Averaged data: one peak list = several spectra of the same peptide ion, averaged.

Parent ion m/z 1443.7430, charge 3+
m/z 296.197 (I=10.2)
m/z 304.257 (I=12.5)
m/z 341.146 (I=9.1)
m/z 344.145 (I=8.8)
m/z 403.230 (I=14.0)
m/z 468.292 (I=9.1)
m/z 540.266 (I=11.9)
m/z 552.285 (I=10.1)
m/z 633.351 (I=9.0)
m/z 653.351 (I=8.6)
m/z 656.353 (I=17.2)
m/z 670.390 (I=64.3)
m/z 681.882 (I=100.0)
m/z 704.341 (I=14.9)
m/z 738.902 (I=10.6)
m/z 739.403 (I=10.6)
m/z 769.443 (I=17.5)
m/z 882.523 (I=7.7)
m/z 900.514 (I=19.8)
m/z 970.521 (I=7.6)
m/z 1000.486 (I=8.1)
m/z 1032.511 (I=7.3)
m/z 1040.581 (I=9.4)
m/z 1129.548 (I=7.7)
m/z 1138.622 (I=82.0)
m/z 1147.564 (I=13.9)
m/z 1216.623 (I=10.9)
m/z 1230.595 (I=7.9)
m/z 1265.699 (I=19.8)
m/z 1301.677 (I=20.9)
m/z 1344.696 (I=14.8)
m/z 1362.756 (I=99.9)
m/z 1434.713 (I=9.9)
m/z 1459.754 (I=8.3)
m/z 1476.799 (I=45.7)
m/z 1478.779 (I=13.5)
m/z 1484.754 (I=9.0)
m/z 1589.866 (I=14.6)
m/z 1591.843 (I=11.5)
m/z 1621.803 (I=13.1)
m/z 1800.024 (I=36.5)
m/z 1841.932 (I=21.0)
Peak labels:
  468.292 y4
  656.353 y6 +GM
  769.443 y7 +L
  882.523 y8 +I
  1040.581 y10 +SA
  1265.699 y12 +PQ
  633.351 y12++
  1362.756 y13 +P
  681.882 y13++
  1476.799 y14 +N
  738.902 y14++
  1589.866 y15 +I
  1800.024 y17 +PI
  900.514 y17++
  1484.754 y29++
  1591.843 y31++ +TI
  1000.486 b10
  1147.564 b11 +F
  1459.754 y14-NH3
  296.197 b3-H2O
  540.266 b5-H2O
  653.351 b6-H2O
  1129.548 b11-H2O
  1230.595 b12-H2O
  344.145 internal VED
  739.403 y14++ iso1
Proposed sequence: LTVEDLTGGNFTITN(deam)GGVFGSLM(ox)STPIINPPQSAILGMHAIK (probable)
From protein: Dihydrolipoyllysine-residue succinyltransferase component of 2-oxoglutarate dehydrogenase complex (sucB, P0AFG6)

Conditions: The sample is from Escherichia coli. Note that fragmentation was by HCD.